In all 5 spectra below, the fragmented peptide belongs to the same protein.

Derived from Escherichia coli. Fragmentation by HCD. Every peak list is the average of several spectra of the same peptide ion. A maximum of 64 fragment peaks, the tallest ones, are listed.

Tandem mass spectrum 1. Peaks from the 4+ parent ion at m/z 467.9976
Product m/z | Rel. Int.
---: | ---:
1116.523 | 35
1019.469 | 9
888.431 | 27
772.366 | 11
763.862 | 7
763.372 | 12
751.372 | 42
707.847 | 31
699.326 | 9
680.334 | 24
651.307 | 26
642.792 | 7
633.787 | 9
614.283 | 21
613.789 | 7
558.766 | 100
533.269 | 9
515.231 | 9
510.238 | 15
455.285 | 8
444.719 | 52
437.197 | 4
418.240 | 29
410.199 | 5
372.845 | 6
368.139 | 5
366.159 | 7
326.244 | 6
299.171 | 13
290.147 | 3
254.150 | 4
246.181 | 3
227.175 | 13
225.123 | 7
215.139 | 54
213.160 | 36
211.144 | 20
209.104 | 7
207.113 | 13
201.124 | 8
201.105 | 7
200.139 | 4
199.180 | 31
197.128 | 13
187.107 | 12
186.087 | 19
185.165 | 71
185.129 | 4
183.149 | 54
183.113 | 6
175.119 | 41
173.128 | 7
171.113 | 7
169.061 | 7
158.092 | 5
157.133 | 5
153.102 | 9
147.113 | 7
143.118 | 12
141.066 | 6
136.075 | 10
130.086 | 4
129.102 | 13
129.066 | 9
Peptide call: VLLELGQPMHAFDKDR
Probability correct: 0.99
Peaks accounted for: 143.118 = int LG-CO, 158.092 = y1-NH3+, 171.113 = int LG, 175.119 = y1+, 185.165 = a2+, 186.087 = int GQ, 199.180 = int LL-CO, 209.104 = int HA, 213.160 = b2+, 227.175 = int LL, 290.147 = y2+, 299.171 = int LGQ, 326.244 = b3+, 366.159 = int PMH, 372.845 = y9+++, 418.240 = y3+, 437.197 = int PMHA, 444.719 = y7++, 455.285 = b4+, 510.238 = y8++, 533.269 = y4+, 558.766 = y9++, 613.789 = y10-H2O++, 614.283 = y10-NH3++, 642.792 = y11-NH3++, 651.307 = y11++, 680.334 = y5+, 707.847 = y12++, 751.372 = y6+, 763.862 = y13-NH3++, 772.366 = y13++, 888.431 = y7+, 1019.469 = y8+, 1116.523 = y9+

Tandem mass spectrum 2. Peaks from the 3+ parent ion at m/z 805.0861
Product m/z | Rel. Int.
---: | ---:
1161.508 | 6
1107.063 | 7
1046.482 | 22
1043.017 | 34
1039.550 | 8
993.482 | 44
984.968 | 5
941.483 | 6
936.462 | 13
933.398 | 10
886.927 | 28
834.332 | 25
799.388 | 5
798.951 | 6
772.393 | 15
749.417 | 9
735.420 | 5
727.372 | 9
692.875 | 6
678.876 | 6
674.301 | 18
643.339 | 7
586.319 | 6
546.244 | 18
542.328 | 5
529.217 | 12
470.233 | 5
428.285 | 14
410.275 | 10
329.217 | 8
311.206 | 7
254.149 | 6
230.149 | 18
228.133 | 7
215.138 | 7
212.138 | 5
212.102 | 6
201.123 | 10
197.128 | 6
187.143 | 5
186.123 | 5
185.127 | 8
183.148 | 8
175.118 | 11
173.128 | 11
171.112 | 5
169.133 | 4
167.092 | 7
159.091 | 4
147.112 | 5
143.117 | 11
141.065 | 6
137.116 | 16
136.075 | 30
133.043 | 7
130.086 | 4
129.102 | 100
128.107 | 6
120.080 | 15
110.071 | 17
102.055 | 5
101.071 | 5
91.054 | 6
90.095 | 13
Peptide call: VTKVNVGGDRLLDIVC[Carbamidomethyl]GAPNC[Carbamidomethyl]R
Probability correct: 0.99
Peaks accounted for: 133.043 = immonium C(cam), 173.128 = a2+, 175.118 = y1+, 201.123 = b2+, 212.102 = int PN, 212.138 = int TK-H2O, 230.149 = int TK, 311.206 = b3-H2O+, 329.217 = b3+, 410.275 = b4-H2O+, 428.285 = b4+, 529.217 = y4-NH3+, 542.328 = b5+, 546.244 = y4+, 674.301 = y6+, 772.393 = y13++, 834.332 = y7+, 886.927 = y16++, 933.398 = y8+, 936.462 = y17++, 984.968 = y18-NH3++, 993.482 = y18++, 1043.017 = y19++, 1046.482 = y9+, 1107.063 = y20++, 1161.508 = y10+

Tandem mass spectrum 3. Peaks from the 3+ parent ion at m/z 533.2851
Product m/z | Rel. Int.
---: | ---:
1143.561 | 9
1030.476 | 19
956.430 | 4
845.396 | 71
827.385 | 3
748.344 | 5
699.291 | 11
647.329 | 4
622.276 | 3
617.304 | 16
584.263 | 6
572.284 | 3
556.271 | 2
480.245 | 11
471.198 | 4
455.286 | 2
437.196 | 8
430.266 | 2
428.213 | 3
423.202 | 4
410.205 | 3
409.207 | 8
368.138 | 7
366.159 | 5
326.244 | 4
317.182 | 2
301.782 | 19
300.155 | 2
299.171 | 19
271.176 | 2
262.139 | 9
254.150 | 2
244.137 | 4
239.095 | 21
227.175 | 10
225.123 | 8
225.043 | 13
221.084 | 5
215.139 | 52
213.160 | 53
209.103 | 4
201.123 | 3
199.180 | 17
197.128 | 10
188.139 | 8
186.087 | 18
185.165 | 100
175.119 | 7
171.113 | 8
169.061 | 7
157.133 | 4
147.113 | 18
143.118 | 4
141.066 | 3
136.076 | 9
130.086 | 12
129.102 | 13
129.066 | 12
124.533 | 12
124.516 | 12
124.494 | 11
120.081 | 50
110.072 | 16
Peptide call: VLLELGQPMHAFDK
Probability correct: 0.99
Peaks accounted for: 110.072 = immonium H, 120.081 = immonium F, 129.102 = y1-H2O+, 130.086 = y1-NH3+, 143.118 = int LG-CO, 147.113 = y1+, 171.113 = int LG, 185.165 = a2+, 186.087 = int GQ, 199.180 = int LL-CO, 209.103 = int HA, 213.160 = b2+, 227.175 = int LL, 262.139 = y2+, 299.171 = int LGQ, 300.155 = int ELG, 326.244 = b3+, 366.159 = y6-NH3++, 409.207 = y3+, 410.205 = y3+ isotope, 423.202 = y7++, 428.213 = int ELGQ, 437.196 = int PMHA, 455.286 = b4+, 471.198 = int HAFD, 480.245 = y4+, 572.284 = y10++, 584.263 = int PMHAF, 617.304 = y5+, 699.291 = int PMHAFD, 748.344 = y6+, 827.385 = y7-H2O+, 845.396 = y7+, 956.430 = y8-NH3+, 1030.476 = y9+, 1143.561 = y10+

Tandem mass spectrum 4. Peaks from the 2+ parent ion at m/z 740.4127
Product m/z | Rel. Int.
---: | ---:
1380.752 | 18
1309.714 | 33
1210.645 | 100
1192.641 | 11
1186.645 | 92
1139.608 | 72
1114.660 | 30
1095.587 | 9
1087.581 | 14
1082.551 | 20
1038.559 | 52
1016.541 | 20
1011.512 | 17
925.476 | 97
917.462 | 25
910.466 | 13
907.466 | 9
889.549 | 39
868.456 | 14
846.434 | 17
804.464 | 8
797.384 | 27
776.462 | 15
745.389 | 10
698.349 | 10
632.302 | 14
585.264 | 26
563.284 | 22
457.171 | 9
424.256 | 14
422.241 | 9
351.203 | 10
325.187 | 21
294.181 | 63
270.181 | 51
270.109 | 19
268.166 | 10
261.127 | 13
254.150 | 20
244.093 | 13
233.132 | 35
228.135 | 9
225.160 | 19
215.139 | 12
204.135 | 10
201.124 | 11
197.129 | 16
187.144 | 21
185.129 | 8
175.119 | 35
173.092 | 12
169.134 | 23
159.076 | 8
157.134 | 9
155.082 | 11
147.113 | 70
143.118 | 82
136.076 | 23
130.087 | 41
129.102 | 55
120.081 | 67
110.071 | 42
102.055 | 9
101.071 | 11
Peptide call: VAVATIGAVLPGDFK, carrying a sodium ion in place of a proton (+21.982 Da) at an undetermined site
Probability correct: 0.99
Peaks accounted for: 120.081 = immonium F, 129.102 = y1-H2O+, 130.087 = y1-NH3+, 143.118 = a2+, 147.113 = y1+, 155.082 = int PG, 173.092 = int AT, 187.144 = int TI-CO, 197.129 = int TI-H2O, 215.139 = int TI, 228.135 = int GAV, 268.166 = int LPG, 270.181 = b3+, 294.181 = y2+, 424.256 = b5-H2O+, 585.264 = y5+, 698.349 = y6+, 868.456 = y8+, 907.466 = y9-H2O+, 925.476 = y9+, 1038.559 = y10+, 1139.608 = y11+, 1186.645 = b13+, 1192.641 = y12-H2O+, 1210.645 = y12+, 1309.714 = y13+, 1380.752 = y14+

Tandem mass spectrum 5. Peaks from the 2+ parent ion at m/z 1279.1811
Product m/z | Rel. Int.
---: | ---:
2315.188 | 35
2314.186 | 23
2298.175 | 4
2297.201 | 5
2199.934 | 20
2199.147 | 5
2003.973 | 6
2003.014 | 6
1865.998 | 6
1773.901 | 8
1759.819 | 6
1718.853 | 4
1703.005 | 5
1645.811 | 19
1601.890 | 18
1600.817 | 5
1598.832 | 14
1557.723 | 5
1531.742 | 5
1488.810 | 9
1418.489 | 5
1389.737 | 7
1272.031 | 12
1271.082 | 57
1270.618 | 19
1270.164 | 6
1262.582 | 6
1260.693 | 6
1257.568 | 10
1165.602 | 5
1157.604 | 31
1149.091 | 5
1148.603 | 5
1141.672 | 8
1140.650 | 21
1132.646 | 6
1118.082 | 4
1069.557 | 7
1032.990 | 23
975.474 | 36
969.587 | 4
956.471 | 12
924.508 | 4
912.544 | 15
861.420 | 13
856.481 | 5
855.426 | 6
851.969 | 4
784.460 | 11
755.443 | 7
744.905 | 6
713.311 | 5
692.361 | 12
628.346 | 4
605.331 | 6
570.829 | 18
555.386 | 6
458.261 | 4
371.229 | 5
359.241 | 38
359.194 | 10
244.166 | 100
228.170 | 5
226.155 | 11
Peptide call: VKTLLNDKGYQEVITYSFVDPK
Probability correct: 0.99
Peaks accounted for: 226.155 = y2-H2O+, 228.170 = b2+, 244.166 = y2+, 359.194 = y3+, 458.261 = y4+, 555.386 = b5+, 605.331 = y5+, 692.361 = y6+, 744.905 = b13++, 784.460 = b7+, 851.969 = b15++, 855.426 = y7+, 912.544 = b8+, 924.508 = b16-H2O++, 956.471 = y8+, 1069.557 = y9+, 1132.646 = b10+, 1148.603 = b20-H2O++, 1149.091 = b20-NH3++, 1157.604 = b20++, 1165.602 = y20++, 1260.693 = b11+, 1270.164 = parent-H2O++, 1389.737 = b12+, 1488.810 = b13+, 1601.890 = b14+, 1645.811 = y14+, 1773.901 = y15+, 1865.998 = b16+, 2199.147 = b19+, 2314.186 = b20+, 2315.188 = b20+ isotope

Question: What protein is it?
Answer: Phenylalanine--tRNA ligase beta subunit (pheT, P07395).

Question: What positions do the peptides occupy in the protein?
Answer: VTKVNVGGDRLLDIVCGAPNCR (64-85), VAVATIGAVLPGDFK (90-104), VLLELGQPMHAFDK (256-269), VLLELGQPMHAFDKDR (256-271), VKTLLNDKGYQEVITYSFVDPK (498-519).

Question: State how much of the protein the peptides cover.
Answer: They cover 75 of 795 residues (9%).